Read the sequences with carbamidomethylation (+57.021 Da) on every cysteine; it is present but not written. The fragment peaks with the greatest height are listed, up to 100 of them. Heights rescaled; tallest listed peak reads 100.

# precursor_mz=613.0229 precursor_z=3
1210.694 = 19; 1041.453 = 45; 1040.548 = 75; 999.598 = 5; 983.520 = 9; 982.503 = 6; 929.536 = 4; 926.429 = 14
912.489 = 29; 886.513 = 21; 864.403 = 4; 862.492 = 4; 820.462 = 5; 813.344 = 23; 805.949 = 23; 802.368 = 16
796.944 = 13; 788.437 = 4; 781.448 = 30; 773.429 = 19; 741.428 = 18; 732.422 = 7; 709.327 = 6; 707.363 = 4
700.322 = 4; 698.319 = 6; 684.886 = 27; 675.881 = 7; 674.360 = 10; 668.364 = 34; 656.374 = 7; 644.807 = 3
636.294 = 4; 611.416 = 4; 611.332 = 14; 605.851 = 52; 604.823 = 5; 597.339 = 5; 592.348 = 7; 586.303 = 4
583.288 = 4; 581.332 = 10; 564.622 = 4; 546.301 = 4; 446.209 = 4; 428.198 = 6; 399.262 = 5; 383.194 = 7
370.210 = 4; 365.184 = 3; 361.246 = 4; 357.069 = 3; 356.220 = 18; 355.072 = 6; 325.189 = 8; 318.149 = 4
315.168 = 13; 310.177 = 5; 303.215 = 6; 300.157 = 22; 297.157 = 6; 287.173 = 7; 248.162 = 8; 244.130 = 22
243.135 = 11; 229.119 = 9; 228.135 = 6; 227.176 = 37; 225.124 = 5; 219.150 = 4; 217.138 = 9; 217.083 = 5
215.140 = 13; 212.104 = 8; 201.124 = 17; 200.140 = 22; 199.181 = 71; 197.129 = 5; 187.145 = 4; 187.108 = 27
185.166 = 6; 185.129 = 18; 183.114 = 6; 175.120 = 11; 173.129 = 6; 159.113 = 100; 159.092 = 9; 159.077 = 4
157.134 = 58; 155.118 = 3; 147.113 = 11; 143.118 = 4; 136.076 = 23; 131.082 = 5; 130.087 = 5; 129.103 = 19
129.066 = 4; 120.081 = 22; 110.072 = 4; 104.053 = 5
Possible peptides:
#1 LLELGTPNIIVQNEKR: firm
PTMs: none
Formula: C81H141N23O25
Monoisotopic mass: 1836.0469 Da
Precursor mass error: -0.0 ppm
Intensity explained: 31%
Bonds covered: 13 of 15
Measured neutral mass: 1836.047 Da
Peak labels: 175.120 (y1); 303.215 (y2); 546.301 (y4); 674.360 (y5); 773.429 (y6); 886.513 (y7); 999.598 (y8); 1210.694 (y10); 605.851 (y10^2); 656.374 (y11^2); 684.886 (y12^2); 741.428 (y13^2); 805.949 (y14^2); 862.492 (y15^2); 227.176 (b2); 356.220 (b3); 597.339 (y10-NH3^2); 675.881 (y12-H2O^2); 732.422 (y13-H2O^2); 796.944 (y14-H2O^2); 820.462 (b8-H2O); 199.181 (a2); 300.157 (internal-ELG); 325.189 (internal-PNI)
Further peaks fit a co-eluting peptide: SVGAMLSGYITK [z=2] - 147.113 (y1); 187.108 (b2); 244.130 (b3); 248.162 (y2); 315.168 (b4); 361.246 (y3); 446.209 (b5); 581.332 (y5); 668.364 (y6); 781.448 (y7); 912.489 (y8); 983.520 (y9); 1040.548 (y10)

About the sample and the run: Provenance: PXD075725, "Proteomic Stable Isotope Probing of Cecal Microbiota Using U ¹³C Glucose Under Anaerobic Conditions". Sample details: organism: mouse cecal microbiota; treatment: 100% U-13C glucose labelling; medium: deoxygenated M9 medium with 0.3 g/L sodium thioglycolate; setting: anaerobic incubation. Enzymatic digestion was performed using trypsin. For these measurements the instrument was Orbitrap Fusion Lumos and fragmentation was done by HCD.